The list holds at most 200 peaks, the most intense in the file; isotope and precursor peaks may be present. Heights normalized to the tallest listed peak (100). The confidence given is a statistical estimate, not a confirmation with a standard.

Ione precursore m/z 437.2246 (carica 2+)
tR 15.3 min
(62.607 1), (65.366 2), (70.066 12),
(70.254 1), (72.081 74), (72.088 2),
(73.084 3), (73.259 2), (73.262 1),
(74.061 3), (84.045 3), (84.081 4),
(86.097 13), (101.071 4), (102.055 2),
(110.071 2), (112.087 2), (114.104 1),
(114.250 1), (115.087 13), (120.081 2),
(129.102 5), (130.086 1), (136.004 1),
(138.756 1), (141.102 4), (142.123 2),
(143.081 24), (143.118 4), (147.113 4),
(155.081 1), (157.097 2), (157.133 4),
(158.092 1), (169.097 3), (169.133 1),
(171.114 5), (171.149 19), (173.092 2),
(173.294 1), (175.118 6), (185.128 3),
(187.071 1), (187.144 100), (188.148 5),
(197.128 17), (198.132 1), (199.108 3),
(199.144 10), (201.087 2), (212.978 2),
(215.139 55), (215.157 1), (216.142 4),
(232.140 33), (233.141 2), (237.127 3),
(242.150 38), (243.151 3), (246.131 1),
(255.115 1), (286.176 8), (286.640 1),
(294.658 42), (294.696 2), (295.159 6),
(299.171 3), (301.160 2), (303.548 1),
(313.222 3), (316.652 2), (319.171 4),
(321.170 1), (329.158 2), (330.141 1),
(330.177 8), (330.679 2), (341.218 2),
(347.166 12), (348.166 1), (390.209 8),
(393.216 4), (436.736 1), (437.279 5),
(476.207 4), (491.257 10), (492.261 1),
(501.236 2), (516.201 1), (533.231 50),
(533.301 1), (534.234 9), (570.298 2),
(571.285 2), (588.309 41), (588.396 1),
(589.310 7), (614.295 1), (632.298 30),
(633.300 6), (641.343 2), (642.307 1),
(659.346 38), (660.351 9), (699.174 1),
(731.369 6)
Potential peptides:
  AAVVGEN[Deamidated]GR	firm, 99%
Modified residues: deamidation on N7; Chemical formula: C35H60N12O14; Share of listed intensity explained: 38%; Protein match: RALY heteroous nuclear ribonucleoprotein (RALY, A0AAA9S4Z0); Position in protein: 70-78; Species: Bos taurus; Residues whose order the peaks leave open: none
Fragment annotation:
  72.081 imm(V)
  533.231 y5
  242.150 b3
  232.140 y2
  632.298 y6
  143.081 b2
  115.087 a2
  347.166 y3
  534.234 y5 M+1
  633.300 y6 M+1
  175.118 y1
  731.369 y7
  476.207 y4
  313.222 a4
  84.045 imm(E-H2O)
  243.151 b3 M+1
  73.084 imm(V) M+1
  102.055 imm(E)
  316.652 y6²⁺
  329.158 y3-H2O
  112.087 imm(R-NH3)
  233.141 y2 M+1
  341.218 b4
  348.166 y3 M+1
  158.092 y1-NH3
  516.201 y5-NH3
  642.307 b7
  330.141 y3-NH3

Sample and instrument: Sample source (organism): Bos taurus. Digested with trypsin. Recorded on Q Exactive HF.